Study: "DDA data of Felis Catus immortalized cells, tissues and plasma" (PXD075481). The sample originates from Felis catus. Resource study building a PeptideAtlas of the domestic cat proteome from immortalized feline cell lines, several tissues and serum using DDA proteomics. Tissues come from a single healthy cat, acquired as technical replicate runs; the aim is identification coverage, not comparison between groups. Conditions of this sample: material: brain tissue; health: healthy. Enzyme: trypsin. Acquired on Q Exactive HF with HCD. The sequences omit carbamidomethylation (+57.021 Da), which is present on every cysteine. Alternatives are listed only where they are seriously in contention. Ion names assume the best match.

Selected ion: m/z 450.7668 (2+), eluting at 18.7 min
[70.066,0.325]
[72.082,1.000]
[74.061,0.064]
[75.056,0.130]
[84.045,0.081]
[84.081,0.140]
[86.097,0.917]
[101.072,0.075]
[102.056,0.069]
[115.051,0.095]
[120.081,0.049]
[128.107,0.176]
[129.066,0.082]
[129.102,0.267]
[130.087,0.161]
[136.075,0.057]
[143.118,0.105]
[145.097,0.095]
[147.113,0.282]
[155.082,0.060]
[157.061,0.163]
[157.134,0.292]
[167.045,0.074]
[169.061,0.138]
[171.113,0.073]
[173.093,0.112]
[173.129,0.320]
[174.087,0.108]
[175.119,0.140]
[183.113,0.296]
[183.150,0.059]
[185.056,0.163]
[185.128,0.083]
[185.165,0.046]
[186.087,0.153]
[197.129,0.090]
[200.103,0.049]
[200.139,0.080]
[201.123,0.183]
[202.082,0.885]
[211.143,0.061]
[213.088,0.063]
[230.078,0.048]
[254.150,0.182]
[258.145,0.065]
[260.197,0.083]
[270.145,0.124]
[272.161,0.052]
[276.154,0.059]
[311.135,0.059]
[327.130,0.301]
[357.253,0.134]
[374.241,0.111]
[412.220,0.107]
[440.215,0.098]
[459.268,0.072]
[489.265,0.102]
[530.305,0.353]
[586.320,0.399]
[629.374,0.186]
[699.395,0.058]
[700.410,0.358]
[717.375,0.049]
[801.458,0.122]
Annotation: 175.119 is y1+, 459.268 is y4+, 530.305 is y5+, 629.374 is y6+, 700.410 is y7+, 801.458 is y8+, 201.123 is b2+, 272.161 is b3+, 183.113 is b2-H2O+, 254.150 is b3-H2O+, 173.129 is a2+, 72.082 is V immonium, 74.061 is T immonium, 86.097 is L/I immonium
Rank 1: VTAVANLGR (secure)
Modifications: none | Molecular formula: C38H69N13O12 | Monoisotopic mass: 899.5189 Da | Error: +0.2 ppm | Intensity explained: 39% | Cleavages seen: 6 of 8 | Protein: AP-3 complex subunit beta (AP3B2, A0ABI8A451) | Observed mass: 899.519 Da | Residues the ladder does not order: N6-G8
Probable co-eluting peptide: SNLPDNLK [z=2] - 147.113 is y1+, 202.082 is b2+, 260.197 is y2+, 374.241 is y3+, 412.220 is b4+, 489.265 is y4+, 586.320 is y5+